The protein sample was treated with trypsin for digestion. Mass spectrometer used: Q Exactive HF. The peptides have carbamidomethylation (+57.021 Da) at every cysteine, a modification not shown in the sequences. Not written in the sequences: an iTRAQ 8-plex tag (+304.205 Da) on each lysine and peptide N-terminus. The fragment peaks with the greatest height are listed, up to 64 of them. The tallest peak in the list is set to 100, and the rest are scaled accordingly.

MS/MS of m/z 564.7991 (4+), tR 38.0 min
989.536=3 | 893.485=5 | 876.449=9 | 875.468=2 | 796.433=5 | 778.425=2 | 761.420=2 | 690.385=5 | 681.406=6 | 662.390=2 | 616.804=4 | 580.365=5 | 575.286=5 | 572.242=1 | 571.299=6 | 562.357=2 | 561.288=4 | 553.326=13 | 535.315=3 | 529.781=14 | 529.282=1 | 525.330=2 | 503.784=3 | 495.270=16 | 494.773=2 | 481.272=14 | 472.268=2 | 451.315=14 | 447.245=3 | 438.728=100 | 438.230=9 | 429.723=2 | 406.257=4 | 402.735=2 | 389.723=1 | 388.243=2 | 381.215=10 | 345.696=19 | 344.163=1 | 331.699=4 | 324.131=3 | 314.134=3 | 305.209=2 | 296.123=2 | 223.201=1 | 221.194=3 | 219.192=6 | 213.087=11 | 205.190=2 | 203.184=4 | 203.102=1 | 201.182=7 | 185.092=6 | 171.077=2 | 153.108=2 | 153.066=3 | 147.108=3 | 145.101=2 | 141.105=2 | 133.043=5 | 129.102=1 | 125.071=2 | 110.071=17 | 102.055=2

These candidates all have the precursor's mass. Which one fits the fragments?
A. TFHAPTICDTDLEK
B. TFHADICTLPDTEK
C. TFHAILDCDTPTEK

B fits best. Count the b and y ions that match: 8 for A, 17 for B and 9 for C.

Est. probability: 0.99
Peak assignments: y_1 at 451.32, y_3 at 681.41, y_4 at 796.43, y_5 at 893.49, y_5++ at 447.25, y_6++ at 503.78, b_1 at 406.26, b_2 at 553.33, b_3 at 690.39, b_3++ at 345.70, b_4 at 761.42, b_4++ at 381.22, b_5 at 876.45, b_5++ at 438.73, b_6 at 989.54, b_6++ at 495.27, b_7++ at 575.29, y_4-H2O at 778.43, y_5-H2O at 875.47, b_2-H2O at 535.32, b_5-H2O++ at 429.72, b_8-H2O++ at 616.80, a_2 at 525.33, a_3 at 662.39, int PD-CO at 185.09, int PD at 213.09, int PDT-H2O at 296.12, int PDT at 314.13, int HAD at 324.13, Imm-E at 102.06, Imm-H at 110.07, Imm-C(cam) at 133.04, whole tag at 305.21